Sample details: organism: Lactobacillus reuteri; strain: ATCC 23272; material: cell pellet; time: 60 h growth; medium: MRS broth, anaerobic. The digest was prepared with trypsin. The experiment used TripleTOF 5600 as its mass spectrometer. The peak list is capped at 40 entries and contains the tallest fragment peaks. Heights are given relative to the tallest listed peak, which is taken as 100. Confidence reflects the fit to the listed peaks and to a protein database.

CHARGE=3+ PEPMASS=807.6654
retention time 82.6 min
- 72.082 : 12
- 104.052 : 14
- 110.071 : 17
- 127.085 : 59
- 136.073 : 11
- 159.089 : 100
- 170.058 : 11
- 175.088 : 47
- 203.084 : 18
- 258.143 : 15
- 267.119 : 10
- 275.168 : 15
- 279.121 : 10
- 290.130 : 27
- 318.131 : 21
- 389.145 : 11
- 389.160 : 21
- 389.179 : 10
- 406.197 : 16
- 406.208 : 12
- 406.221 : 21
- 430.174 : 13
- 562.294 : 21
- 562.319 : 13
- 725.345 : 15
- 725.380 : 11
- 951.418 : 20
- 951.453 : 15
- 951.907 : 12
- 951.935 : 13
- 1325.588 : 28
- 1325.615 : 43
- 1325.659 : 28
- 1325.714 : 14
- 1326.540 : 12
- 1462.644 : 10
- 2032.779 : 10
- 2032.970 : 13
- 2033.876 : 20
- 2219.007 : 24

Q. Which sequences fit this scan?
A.
* AMWMFYEHPETSWYGVMQK 99%

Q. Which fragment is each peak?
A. 72.082 V immonium | 104.052 M immonium | 110.071 H immonium | 136.073 Y immonium | 159.089 W immonium | 175.088 a2 | 203.084 b2 | 258.143 y2-NH3 | 275.168 y2 | 318.131 int(ETS) | 389.160 b3 | 389.179 y3-NH3 | 406.208 y3 | 430.174 int(YEH) | 562.294 y5 | 725.345 y6 | 951.418 y15 2+ | 951.907 y15 2+ M+1 | 951.935 y15 2+ M+1 | 1325.615 y11 | 1462.644 y12 | 2219.007 y17

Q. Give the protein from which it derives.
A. Aldehyde-alcohol dehydrogenase (Lreu_0321, A5VIB7, Limosilactobacillus reuteri), residues 569 to 587.

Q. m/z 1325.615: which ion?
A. The peak at m/z 1325.615 is assigned to y11, which represents the last 11 residues (PETSWYGVMQK), charge 1+.

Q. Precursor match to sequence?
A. Since the calculated m/z is 807.6882, the error works out to -28.2 ppm.